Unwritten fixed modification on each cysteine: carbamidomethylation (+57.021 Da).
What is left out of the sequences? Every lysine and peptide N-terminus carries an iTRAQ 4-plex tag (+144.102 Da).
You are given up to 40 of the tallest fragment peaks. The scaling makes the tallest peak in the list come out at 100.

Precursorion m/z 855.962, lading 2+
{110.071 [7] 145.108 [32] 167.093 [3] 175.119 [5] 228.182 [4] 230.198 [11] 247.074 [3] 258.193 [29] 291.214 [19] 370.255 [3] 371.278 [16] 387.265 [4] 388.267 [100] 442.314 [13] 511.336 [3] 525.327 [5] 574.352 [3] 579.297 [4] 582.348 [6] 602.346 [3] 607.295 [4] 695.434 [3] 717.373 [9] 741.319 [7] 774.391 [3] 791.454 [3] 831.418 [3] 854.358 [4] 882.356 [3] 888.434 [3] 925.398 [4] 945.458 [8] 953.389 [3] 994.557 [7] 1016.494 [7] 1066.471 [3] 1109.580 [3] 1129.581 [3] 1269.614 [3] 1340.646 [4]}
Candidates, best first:
#1 IIACDGGGGALGHPK: 0.99
Modifications: only the fixed ones
Formula: C68[13C]6H123N21[15N]2O21S
Theoretical neutral mass: 1709.9127 Da
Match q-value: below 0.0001
Protein: NADH dehydrogenase [ubiquinone] iron-sulfur protein 6, mitochondrial (Ndufs6, P52503)
Precursor neutral mass: 1709.909 Da
Annotated peaks:
110.071  H immonium
145.108  intact tag
230.198  a1
258.193  b1
291.214  y1
370.255  y2-H2O
371.278  b2
388.267  y2
442.314  b3
525.327  y3
574.352  a4
582.348  y4
602.346  b4
695.434  y5
717.373  b5
774.391  b6
831.418  b7
888.434  b8
945.458  b9
994.557  y10
1016.494  b10
1109.580  y11
1129.581  b11
1269.614  y12
1340.646  y13

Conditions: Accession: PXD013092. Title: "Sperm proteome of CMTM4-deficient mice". The sample material stems from Mus musculus. Sample details: material: sperm; itraq mix: Cmtm4 knockout and wild type. Digestion enzyme: trypsin. Data acquired on Q Exactive.